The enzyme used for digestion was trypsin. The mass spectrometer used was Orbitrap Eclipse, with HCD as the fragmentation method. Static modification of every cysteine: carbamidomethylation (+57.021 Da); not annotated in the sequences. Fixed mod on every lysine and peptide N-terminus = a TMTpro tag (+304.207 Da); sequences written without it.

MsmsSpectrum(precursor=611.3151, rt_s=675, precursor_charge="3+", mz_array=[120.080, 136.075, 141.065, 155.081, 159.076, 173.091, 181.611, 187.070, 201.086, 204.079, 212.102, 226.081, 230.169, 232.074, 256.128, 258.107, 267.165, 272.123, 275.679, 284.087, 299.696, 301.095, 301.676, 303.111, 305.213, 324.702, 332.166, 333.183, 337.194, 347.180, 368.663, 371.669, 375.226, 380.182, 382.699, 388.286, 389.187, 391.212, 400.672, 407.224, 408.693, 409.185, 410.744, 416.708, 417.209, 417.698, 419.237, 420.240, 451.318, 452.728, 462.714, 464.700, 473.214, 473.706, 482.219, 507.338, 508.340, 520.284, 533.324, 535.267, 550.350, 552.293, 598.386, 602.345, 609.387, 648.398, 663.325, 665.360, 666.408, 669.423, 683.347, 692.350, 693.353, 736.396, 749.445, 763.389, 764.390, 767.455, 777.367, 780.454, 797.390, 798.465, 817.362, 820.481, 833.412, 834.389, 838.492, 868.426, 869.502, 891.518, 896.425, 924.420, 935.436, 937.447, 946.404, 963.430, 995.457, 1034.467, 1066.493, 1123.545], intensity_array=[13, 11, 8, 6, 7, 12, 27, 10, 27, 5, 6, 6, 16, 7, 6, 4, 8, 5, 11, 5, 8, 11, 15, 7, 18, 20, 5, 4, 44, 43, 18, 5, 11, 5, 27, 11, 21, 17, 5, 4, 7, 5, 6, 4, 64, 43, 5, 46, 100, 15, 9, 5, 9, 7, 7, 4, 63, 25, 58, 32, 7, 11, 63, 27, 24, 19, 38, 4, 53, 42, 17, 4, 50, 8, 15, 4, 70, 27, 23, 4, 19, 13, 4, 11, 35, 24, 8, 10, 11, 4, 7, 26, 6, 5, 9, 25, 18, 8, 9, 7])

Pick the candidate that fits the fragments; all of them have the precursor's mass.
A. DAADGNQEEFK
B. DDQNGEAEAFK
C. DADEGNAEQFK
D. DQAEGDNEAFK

The answer is B, DDQNGEAEAFK. Matched ions (b and y): 4 for A, 13 for B, 4 for C and 7 for D.

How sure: 99%
What each peak is:
y1: 451.318
y2: 598.386
y2^2: 299.696
y3: 669.423
y4: 798.465
y5: 869.502
b1: 420.240
b2: 535.267
b3: 663.325
b4: 777.367
b5: 834.389
b6: 963.430
b7: 1034.467
y4-H2O: 780.454
b5-NH3: 817.362
b6-NH3: 946.404
a6: 935.436
int GEA: 258.107
int AEA: 272.123
immonium F: 120.080
whole tag: 305.213